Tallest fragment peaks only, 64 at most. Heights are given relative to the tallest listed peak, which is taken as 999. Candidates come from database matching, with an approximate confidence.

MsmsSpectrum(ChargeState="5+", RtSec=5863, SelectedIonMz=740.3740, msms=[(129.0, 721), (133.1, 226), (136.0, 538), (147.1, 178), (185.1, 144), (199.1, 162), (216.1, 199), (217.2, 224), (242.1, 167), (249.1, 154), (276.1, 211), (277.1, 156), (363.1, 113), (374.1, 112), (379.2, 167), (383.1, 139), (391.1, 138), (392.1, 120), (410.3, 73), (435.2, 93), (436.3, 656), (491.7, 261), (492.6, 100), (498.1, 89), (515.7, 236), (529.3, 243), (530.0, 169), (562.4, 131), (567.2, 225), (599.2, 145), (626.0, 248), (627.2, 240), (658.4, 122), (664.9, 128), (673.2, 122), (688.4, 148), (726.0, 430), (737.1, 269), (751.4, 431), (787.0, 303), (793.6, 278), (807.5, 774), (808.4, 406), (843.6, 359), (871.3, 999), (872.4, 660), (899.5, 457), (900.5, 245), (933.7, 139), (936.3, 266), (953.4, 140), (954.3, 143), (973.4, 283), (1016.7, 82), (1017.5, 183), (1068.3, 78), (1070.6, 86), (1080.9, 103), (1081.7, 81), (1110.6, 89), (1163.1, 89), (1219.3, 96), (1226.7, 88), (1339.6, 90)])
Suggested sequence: FKDLGEEHFKGLVLIAFSQYLQQC[+31.9898]PFDEHVK (prob. 0.85)
PTMs: dioxidation on C24 | Molecular formula: C171H253N41O49S | Bonds covered: 13 of 30 | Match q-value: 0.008 | Source protein: Albumin (ALB, P02769) | Residues: 35-65 | Protein's organism: Bos taurus | Measured neutral mass: 3696.834 Da | Order taken from the database: F1-K2, L4-E7, H8-L14, L21-C24, P25-E28, H29-V30
Fragment matches: 129.0 -> y1-H2O; 136.0 -> immonium Y; 147.1 -> y1; 276.1 -> b2; 363.1 -> a3; 374.1 -> b3-NH3; 383.1 -> y3; 391.1 -> b3; 410.3 -> b7++; 436.3 -> y7++; 658.4 -> y16+++; 688.4 -> y11++; 737.1 -> p-H2O^5; 807.5 -> b14++; 871.3 -> y7; 872.4 -> y7 M+1; 899.5 -> b16++; 973.4 -> b17++; 1016.7 -> b18++; 1080.9 -> b19++

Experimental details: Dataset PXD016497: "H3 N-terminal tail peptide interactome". Biological source: Xenopus laevis. Protease for the digest: trypsin. Instrument: Orbitrap Fusion (fragmentation by HCD). Fragments were measured at unit resolution, so match them within 0.5 m/z.